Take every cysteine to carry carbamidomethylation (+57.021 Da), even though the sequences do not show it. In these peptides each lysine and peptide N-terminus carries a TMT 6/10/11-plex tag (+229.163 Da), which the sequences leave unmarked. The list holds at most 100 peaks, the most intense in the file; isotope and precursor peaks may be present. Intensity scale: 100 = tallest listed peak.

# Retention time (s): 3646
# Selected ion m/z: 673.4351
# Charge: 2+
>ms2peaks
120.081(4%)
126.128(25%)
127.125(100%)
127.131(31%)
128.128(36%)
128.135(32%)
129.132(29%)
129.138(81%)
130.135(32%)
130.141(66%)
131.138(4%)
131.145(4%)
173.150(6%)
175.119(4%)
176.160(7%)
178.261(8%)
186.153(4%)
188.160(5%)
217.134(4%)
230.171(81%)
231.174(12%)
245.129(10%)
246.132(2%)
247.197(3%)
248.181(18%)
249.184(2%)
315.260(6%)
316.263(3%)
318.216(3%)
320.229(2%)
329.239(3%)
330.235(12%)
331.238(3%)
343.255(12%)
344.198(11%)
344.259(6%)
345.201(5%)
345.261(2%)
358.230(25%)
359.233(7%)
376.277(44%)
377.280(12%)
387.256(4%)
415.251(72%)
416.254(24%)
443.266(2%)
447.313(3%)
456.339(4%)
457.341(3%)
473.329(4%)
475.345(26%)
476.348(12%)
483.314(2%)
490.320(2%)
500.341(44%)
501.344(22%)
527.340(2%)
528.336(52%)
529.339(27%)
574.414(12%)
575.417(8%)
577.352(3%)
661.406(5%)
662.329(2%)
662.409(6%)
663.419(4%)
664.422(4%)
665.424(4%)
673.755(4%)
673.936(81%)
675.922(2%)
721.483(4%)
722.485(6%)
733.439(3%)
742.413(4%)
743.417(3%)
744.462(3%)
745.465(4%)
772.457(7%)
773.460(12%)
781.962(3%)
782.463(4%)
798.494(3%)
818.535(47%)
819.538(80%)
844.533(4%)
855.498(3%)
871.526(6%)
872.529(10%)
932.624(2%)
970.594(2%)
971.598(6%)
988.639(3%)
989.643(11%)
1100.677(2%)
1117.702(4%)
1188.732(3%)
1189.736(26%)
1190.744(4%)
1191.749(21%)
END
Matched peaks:
mz,ion
127.125,reporter
230.171,cleaved tag
129.138,reporter
415.251,b_2
130.141,reporter
528.336,b_3
818.535,y_5
500.341,a_3
376.277,y_1
128.128,reporter
128.135,reporter
130.135,reporter
127.131,reporter
129.132,reporter
529.339,b_3 M+1
475.345,y_2
358.230,b_1
126.128,reporter
416.254,b_2 M+1
501.344,a_3 M+1
330.235,a_1
231.174,cleaved tag M+1
574.414,y_3
377.280,y_1 M+1
476.348,y_2 M+1
344.198,internal-PFV
245.129,internal-PF
575.417,y_3 M+1
772.457,b_5
359.233,b_1 M+1
871.526,b_6
345.201,internal-PFV M+1
217.134,internal-PF-CO
120.081,immonium F
721.483,y_4
131.145,reporter
387.256,a_2
131.138,reporter
988.639,y_7
331.238,a_1 M+1
744.462,a_5
246.132,internal-PF M+1
443.266,internal-PFVV
970.594,b_7
What it could be:
- QGIPFVVK (prob. 0.99)
Modifications: only the fixed ones
Calculated monoisotopic mass: 1344.8535 Da
Explained intensity: 70%
Cleavages seen: 7 of 7
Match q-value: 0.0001
Order not shown by the fragments: none

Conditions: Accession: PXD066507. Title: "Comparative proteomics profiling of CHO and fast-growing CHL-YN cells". Origin (species): Cricetulus griseus. Sample conditions: tmt channels: CHO-K1-IgG cells, CHL-YN-IgG cells, lung tissue (triplicates); fraction: 24. The proteins had been digested by trypsin. MS/MS on Orbitrap Fusion Lumos, fragmentation by HCD.